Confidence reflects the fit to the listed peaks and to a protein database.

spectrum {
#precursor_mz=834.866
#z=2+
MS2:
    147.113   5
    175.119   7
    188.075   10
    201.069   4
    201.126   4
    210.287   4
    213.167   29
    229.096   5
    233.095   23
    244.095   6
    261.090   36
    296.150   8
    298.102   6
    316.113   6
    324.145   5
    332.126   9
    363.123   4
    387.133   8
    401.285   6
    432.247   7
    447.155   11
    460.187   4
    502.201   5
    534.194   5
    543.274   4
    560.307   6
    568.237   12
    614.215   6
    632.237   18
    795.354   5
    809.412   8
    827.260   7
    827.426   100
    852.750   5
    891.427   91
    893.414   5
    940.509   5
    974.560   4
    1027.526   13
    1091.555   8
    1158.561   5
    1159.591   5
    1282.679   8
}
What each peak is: 147.113 (y1 +K), 432.247 (y4 +GDL), 560.307 (y5 +Q), 891.427 (y8 +PSM[+15.9949]), 1091.555 (y10 +SI), 261.090 (b2 +ME), 332.126 (b3 +A), 447.155 (b4 +D), 543.274 (y5-NH3), 827.426 (y8-CH4SO), 940.509 (y9-CH4SO), 233.095 (a2), 298.102 (EAD-H2O internal), 316.113 (EAD internal), 460.187 (PSM[+15.9949]Q internal), 632.237 (PSM[+15.9949]QGD internal)
ID: MEADMSIPSM[+15.9949]QGDLK, probability 99%
Modifications: oxidation on M10
Calculated mass: 1667.7205 Da
Share of listed intensity explained: 64%
Bond coverage: 8 of 14
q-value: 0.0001
Protein: Protein AHNAK2 (AHNAK2, Q8IVF2)
Protein positions: 4493-4507
Protein's organism: Homo sapiens

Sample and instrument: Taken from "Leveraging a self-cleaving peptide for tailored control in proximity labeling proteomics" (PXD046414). The sample was obtained from Homo sapiens. Recorded for this sample: material: cells; extract: streptavidin pull-down of biotinylated proteins. For digestion, trypsin was used. Measurements were performed with Q Exactive HF as the instrument. These are deconvoluted peaks, so an ion of higher charge, the precursor included, can appear at its 1+ m/z.